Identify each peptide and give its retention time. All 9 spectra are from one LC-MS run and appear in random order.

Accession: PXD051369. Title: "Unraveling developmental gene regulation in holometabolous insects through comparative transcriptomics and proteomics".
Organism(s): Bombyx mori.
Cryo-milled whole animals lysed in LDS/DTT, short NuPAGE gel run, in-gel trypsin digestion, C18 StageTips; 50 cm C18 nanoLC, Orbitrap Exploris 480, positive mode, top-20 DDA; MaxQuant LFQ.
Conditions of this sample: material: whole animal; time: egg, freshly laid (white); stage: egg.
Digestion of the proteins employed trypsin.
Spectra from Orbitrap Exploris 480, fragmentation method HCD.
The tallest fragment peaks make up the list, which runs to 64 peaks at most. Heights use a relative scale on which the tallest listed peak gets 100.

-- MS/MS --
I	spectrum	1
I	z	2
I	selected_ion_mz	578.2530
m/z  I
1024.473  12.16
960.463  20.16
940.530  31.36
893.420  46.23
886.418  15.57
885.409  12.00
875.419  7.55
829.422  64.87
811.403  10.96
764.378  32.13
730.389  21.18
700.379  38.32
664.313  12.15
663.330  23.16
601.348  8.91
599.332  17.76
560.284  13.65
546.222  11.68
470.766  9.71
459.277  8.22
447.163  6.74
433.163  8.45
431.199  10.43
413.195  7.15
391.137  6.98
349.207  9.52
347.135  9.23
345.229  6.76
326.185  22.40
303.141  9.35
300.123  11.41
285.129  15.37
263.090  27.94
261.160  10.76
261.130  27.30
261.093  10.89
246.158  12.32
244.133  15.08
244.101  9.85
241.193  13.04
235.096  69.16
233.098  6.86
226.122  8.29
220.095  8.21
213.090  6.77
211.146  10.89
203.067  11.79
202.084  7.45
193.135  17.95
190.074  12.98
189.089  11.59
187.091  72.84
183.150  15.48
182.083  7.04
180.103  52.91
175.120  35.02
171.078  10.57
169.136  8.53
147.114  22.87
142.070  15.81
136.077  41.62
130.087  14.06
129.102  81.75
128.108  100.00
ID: MMETGM(+15.99)NVAR
Chance of being right: 0.99
Explained peaks: y1 at 175.120, a2 at 235.096, y2 at 246.158, b2 at 263.090, y3 at 345.229, y6-CH4SO at 599.332, y6 at 663.330, y7-CH4SO at 700.379, y7 at 764.378, y8-CH4SO at 829.422, y8-H2O at 875.419, y8 at 893.420, y9-CH4SO at 960.463, y9 at 1024.473
Elution time: 35.0 minutes

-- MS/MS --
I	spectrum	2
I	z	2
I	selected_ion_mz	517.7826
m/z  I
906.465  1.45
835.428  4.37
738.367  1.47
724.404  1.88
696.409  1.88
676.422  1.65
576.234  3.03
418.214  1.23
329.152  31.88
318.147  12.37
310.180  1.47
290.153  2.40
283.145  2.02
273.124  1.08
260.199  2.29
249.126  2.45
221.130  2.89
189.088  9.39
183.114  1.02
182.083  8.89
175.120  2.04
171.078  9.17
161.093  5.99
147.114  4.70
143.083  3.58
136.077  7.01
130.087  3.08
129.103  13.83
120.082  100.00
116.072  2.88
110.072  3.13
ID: KAPSFEDLK
Chance of being right: 0.99
Explained peaks: imm(F) at 120.082, y1-H2O at 129.103, y1-NH3 at 130.087, y1 at 147.114, b2-NH3 at 183.114, y2 at 260.199, y7++ at 418.214, internal-PSFED at 576.234, y6 at 738.367, y7 at 835.428, y8 at 906.465
Elution time: 50.9 minutes

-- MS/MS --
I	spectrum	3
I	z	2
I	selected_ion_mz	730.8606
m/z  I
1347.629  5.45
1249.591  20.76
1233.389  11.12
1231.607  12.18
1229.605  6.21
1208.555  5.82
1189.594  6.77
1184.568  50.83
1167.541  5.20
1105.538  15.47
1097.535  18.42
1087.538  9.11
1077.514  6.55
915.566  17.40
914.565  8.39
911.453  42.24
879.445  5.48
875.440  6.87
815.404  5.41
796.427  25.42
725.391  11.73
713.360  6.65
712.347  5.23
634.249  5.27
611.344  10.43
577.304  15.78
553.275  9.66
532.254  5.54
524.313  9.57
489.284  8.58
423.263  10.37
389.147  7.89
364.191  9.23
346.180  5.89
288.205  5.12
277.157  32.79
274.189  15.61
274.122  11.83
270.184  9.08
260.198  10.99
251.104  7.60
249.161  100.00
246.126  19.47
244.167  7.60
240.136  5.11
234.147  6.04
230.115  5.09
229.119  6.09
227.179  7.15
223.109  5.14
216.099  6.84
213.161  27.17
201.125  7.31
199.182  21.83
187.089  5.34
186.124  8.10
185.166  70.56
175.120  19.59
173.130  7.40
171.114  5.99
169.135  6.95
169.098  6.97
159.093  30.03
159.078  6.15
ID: LYSWDANSTYIK
Chance of being right: 0.99
Explained peaks: imm(W) at 159.093, internal-YS-CO at 223.109, internal-SW-CO at 246.126, a2 at 249.161, internal-YS at 251.104, y2 at 260.198, internal-SW at 274.122, b2 at 277.157, b3-H2O at 346.180, b3 at 364.191, internal-SWD at 389.147, y3 at 423.263, y4 at 524.313, b4-H2O at 532.254, y5 at 611.344, y6 at 725.391, y7 at 796.427, y8 at 911.453, y9 at 1097.535, y10-NH3 at 1167.541, y10 at 1184.568, y11 at 1347.629
Elution time: 82.9 minutes

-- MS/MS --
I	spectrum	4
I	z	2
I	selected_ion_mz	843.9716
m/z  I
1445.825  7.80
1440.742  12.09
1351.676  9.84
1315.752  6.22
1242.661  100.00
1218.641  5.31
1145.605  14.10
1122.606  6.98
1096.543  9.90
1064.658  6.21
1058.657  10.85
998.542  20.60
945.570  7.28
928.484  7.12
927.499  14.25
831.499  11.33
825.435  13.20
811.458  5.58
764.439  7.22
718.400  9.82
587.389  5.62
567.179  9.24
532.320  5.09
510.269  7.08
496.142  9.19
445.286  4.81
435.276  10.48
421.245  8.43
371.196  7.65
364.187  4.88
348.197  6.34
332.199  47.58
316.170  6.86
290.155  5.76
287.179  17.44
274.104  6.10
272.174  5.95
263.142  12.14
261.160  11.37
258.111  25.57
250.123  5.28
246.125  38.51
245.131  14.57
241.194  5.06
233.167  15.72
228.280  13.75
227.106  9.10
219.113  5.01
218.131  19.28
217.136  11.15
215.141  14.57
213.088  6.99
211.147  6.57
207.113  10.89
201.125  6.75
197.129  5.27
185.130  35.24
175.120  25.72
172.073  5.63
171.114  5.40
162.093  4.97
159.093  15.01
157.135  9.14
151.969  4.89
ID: IAFLPFAYTLDLFR
Chance of being right: 0.99
Explained peaks: a2 at 157.135, y1 at 175.120, b2 at 185.130, internal-PFA at 316.170, b3 at 332.199, y3 at 435.276, b4 at 445.286, y6 at 764.439, y7 at 927.499, y8 at 998.542, y9 at 1145.605, y10 at 1242.661
Elution time: 114.8 minutes

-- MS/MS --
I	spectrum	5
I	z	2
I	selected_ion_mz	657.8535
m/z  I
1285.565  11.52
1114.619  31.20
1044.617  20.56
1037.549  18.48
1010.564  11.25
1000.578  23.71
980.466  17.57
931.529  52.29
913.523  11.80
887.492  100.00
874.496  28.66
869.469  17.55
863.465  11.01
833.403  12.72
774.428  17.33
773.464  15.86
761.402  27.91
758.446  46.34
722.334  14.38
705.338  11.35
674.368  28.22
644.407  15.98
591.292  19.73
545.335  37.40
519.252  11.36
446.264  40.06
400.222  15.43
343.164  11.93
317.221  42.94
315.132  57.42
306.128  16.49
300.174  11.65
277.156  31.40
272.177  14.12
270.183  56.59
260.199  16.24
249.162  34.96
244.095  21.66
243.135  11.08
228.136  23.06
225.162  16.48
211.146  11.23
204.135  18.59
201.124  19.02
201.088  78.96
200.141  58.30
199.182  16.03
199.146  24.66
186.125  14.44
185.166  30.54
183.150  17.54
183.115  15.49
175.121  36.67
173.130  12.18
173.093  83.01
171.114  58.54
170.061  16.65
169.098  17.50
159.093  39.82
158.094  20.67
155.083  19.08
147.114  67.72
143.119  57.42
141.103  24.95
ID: AENIENVVEGLK
Chance of being right: 0.99
Explained peaks: y1 at 147.114, a2 at 173.093, b2 at 201.088, y2 at 260.199, b3 at 315.132, y3 at 317.221, internal-ENV at 343.164, y4 at 446.264, y5 at 545.335, y6 at 644.407, y7 at 758.446, y8 at 887.492, y9 at 1000.578, y10 at 1114.619
Elution time: 88.3 minutes

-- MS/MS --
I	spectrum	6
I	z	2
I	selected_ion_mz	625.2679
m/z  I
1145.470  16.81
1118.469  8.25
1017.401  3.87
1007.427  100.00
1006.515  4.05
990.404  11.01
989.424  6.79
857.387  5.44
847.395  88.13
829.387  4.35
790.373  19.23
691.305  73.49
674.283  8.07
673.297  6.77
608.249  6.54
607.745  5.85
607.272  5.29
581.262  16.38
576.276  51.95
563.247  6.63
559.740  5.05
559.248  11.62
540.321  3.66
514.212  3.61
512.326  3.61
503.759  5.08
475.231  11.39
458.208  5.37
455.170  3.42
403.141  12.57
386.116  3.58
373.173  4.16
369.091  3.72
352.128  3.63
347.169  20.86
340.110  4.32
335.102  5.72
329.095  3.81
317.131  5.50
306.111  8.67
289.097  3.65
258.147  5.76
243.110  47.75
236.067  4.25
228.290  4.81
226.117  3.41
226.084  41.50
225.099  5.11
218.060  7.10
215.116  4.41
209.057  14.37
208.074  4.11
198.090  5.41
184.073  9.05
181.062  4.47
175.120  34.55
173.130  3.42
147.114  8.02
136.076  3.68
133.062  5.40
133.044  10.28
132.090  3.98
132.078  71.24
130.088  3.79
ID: NQC(+57.02)GVDTQGDR
Chance of being right: 0.99
Explained peaks: imm(C(cam)) at 133.044, y1 at 175.120, a2 at 215.116, internal-C(+57.02)G at 218.060, b2-H2O at 225.099, b2-NH3 at 226.084, b2 at 243.110, internal-QC(+57.02) at 289.097, internal-C(+57.02)GV at 317.131, y3 at 347.169, internal-GVDT at 373.173, b3-NH3 at 386.116, b3 at 403.141, y4 at 475.231, y5-NH3 at 559.248, y5 at 576.276, y6-H2O at 673.297, y6-NH3 at 674.283, y6 at 691.305, y7 at 790.373, y8-H2O at 829.387, y8 at 847.395, y9-H2O at 989.424, y9-NH3 at 990.404, y9 at 1007.427, y10-NH3 at 1118.469
Elution time: 20.7 minutes

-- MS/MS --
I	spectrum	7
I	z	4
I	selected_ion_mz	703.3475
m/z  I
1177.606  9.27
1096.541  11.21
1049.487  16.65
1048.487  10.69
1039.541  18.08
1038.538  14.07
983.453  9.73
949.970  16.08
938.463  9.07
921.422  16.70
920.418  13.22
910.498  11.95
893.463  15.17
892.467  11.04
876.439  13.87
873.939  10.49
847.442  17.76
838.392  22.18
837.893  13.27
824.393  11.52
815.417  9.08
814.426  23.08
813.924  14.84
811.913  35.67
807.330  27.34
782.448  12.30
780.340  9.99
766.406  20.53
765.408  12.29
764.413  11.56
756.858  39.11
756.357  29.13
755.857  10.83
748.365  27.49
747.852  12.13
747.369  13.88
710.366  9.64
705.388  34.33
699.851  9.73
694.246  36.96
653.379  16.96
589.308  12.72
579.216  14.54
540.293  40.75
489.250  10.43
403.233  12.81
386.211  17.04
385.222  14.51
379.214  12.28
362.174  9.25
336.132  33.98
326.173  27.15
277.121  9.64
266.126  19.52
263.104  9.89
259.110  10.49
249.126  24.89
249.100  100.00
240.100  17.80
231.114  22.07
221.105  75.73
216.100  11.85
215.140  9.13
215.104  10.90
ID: (-17.03)-QHSQDDIIQHPLDYVEQQIHQQK
Chance of being right: 0.99
Explained peaks: a2 at 221.105, b2 at 249.100, internal-PLD at 326.173, b3 at 336.132, internal-IQH at 379.214, y3-H2O at 385.222, y3-NH3 at 386.211, y3 at 403.233, y4 at 540.293, b5 at 579.216, y5 at 653.379, b6 at 694.246, b13++ at 755.857, y6-NH3 at 764.413, b7 at 807.330, y7-NH3 at 892.467, b8 at 920.418, y8 at 1038.538, y8 isotope at 1039.541, b9 at 1048.487
Elution time: 99.9 minutes

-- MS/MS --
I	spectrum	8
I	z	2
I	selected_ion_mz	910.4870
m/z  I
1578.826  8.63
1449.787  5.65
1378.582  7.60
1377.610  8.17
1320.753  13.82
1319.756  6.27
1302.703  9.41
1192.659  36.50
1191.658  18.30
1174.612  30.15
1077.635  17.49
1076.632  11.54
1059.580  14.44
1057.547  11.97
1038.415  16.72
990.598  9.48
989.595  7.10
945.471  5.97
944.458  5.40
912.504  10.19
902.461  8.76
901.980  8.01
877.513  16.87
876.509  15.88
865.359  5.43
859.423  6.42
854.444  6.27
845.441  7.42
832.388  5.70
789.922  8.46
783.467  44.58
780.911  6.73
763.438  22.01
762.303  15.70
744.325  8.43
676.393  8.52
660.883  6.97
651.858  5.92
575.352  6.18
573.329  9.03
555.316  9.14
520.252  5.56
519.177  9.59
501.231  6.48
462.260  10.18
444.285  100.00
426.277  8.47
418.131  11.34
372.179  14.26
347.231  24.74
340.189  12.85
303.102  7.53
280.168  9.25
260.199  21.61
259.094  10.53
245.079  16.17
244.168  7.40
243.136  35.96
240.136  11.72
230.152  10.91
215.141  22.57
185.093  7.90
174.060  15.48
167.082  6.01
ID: IEEEKDSLLSTLDSIK
Chance of being right: 0.99
Explained peaks: a2 at 215.141, b2 at 243.136, y2 at 260.199, y3 at 347.231, b3 at 372.179, y4 at 462.260, y6 at 676.393, y14-NH3++ at 780.911, y8 at 876.509, y8 isotope at 877.513, prec-NH3++ at 901.980, b8 at 944.458, y9 at 989.595, b9 at 1057.547, y10 at 1076.632, y11 at 1191.658, y12 at 1319.756
Elution time: 97.8 minutes

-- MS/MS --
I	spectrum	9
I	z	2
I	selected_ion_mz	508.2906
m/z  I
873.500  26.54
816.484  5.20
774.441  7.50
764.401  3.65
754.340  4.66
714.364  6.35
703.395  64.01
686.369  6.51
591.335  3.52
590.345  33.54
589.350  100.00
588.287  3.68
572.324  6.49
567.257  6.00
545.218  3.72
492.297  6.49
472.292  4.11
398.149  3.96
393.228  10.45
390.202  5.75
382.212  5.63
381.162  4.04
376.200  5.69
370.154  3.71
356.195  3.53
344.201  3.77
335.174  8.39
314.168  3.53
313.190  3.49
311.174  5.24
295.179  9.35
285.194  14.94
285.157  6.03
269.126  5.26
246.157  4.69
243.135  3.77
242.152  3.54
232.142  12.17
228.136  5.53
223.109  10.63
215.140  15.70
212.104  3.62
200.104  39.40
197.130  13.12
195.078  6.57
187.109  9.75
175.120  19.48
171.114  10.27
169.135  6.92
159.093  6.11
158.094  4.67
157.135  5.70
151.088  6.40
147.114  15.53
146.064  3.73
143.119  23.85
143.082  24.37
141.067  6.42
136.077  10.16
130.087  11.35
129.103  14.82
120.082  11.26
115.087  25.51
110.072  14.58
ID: AAGLNPVFAR
Chance of being right: 0.99
Explained peaks: a2 at 115.087, imm(F) at 120.082, b2 at 143.082, internal-GL-CO at 143.119, y1-NH3 at 158.094, internal-PV-CO at 169.135, internal-GL at 171.114, y1 at 175.120, internal-PV at 197.130, b3 at 200.104, internal-NP at 212.104, internal-LN at 228.136, internal-AGL at 242.152, y2 at 246.157, internal-GLN at 285.157, a4 at 285.194, y5++ at 295.179, internal-NPV at 311.174, b4 at 313.190, internal-PVF at 344.201, internal-AGLN at 356.195, y3-NH3 at 376.200, internal-GLNP at 382.212, y3 at 393.228, y4 at 492.297, y5-NH3 at 572.324, y5 at 589.350, y6-NH3 at 686.369, y6 at 703.395, y7 at 816.484, y8 at 873.500
Elution time: 68.5 minutes